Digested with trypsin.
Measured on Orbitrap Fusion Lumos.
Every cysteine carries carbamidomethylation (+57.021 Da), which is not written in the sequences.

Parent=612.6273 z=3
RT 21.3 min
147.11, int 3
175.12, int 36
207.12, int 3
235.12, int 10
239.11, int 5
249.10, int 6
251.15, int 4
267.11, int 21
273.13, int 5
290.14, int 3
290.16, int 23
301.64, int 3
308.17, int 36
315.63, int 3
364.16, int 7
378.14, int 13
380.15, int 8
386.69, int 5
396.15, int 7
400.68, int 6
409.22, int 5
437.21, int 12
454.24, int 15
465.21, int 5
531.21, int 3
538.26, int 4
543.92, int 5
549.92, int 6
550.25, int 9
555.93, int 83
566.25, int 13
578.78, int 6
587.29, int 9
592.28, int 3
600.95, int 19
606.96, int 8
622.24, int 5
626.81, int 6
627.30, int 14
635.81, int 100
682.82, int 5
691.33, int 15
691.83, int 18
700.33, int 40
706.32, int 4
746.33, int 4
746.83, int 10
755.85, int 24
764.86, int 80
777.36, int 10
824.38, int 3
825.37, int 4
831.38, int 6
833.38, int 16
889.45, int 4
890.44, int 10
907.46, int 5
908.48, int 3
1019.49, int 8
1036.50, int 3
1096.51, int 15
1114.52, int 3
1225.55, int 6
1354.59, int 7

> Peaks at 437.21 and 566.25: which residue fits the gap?
The step is 129.04; glutamate (E) has residue mass 129.04 and matches it.

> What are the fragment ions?
175.12 [y1] | 290.14 [y2] | 907.46 [y7] | 454.24 [y7^2+] | 1036.50 [y8] | 587.29 [y9^2+] | 635.81 [y10^2+] | 700.33 [y11^2+] | 764.86 [y12^2+] | 833.38 [y13^2+] | 555.93 [y13^3+] | 308.17 [b3] | 437.21 [b4] | 566.25 [b5] | 400.68 [b7^2+] | 465.21 [b8^2+] | 831.38 [b14^2+] | 592.28 [y4-NH3] | 706.32 [y5-NH3] | 777.36 [y6-NH3] | 889.45 [y7-H2O] | 890.44 [y7-NH3] | 1019.49 [y8-NH3] | 578.78 [y9-NH3^2+] | 626.81 [y10-H2O^2+] | 627.30 [y10-NH3^2+] | 691.33 [y11-H2O^2+] | 755.85 [y12-H2O^2+] | 824.38 [y13-H2O^2+] | 290.16 [b3-H2O] | 409.22 [a4] | 538.26 [a5] | 606.96 [precursor-NH3^3+] | 207.12 [PH-CO internal] | 235.12 [PH internal] | 239.11 [HE-CO internal] | 249.10 [HE-H2O internal] | 251.15 [LH internal] | 267.11 [HE internal] | 364.16 [EPH internal] | 378.14 [HEE-H2O internal] | 396.15 [HEE internal] | 691.83 [y11-H2O^2+ iso1]

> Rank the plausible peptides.
GLHEEPHEIANYRDR, high, 99%